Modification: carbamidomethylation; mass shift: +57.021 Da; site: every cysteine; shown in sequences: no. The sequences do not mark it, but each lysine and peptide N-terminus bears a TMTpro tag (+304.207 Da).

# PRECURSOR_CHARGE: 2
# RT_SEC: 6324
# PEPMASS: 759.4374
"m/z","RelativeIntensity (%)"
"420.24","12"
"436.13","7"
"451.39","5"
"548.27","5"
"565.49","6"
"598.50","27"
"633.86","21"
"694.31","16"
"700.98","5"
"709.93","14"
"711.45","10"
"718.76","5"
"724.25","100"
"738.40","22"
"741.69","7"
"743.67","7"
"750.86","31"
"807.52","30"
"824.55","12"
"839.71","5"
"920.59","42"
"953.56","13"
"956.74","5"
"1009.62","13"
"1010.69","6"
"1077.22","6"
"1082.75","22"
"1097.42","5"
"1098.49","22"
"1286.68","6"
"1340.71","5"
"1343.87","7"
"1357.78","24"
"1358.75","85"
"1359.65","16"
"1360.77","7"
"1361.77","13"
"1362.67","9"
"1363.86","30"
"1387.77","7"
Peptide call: MEELIPLVNR [confident]
Modified residues: only the fixed ones; Elemental formula: C61[13C]7H117N15[15N]2O19S; Calculated monoisotopic mass: 1516.8608 Da; Matched intensity: 32%; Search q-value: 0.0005; Protein: Dynamin-3 (Dnm3, Q8BZ98); Termini: one end was not made by the enzyme
Marked peaks: 436.13 b1, 565.49 b2, 598.50 y5, 694.31 b3, 711.45 y6, 750.86 prec-H2O++, 807.52 b4, 824.55 y7, 920.59 b5, 953.56 y8, 1082.75 y9, 1343.87 b9

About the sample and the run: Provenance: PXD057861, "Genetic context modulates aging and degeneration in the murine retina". This sample is of Mus musculus origin. Recorded for this sample: material: retina; mixed conditions: nine mouse strains at 4, 12 and 18 months, both sexes, plus pooled carrier channel. Proteins were digested with trypsin. Spectra from Orbitrap Eclipse, fragmentation method CID. Expect fragment mass errors of up to 0.5 m/z.